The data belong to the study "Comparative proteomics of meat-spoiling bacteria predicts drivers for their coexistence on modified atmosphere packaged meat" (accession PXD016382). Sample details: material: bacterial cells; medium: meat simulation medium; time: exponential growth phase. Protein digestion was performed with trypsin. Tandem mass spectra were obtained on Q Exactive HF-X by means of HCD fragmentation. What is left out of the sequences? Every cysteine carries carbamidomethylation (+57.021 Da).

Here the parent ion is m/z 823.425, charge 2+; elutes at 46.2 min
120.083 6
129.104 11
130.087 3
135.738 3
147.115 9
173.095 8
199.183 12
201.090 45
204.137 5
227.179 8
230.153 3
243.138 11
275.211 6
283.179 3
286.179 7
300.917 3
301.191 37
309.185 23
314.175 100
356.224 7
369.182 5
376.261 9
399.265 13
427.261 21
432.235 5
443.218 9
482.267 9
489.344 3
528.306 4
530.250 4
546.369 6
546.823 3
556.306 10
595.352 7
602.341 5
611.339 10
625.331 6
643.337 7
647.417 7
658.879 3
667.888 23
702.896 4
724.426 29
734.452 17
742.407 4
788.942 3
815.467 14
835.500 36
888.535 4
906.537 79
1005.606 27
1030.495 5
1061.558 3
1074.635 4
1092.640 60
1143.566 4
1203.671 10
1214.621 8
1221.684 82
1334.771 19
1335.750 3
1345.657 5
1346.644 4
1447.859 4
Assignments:
| m/z | ion |
|---|---|
| 147.12 | y1 +K |
| 204.14 | y2 +G |
| 301.19 | y3 +P |
| 432.24 | y4 +M |
| 1061.56 | y10 |
| 173.10 | b2 +TA |
| 1030.50 | b9 |
| 1143.57 | b10 +L |
| 1214.62 | b11 +A |
| 1345.66 | b12 +M |
| 129.10 | y1-H2O |
| 130.09 | y1-NH3 |
| 283.18 | y3-H2O |
| 120.08 | imm(F) |
What it could be:
1) TAQFHCTLALAMPGK, probability 90%
Backbone bonds with an ion: 8 of 14; Organism: Carnobacterium maltaromaticum; Precursor neutral mass: 1644.835 Da; Order not fixed by the main ion series: T1-A2, Q3-H5, C6-A9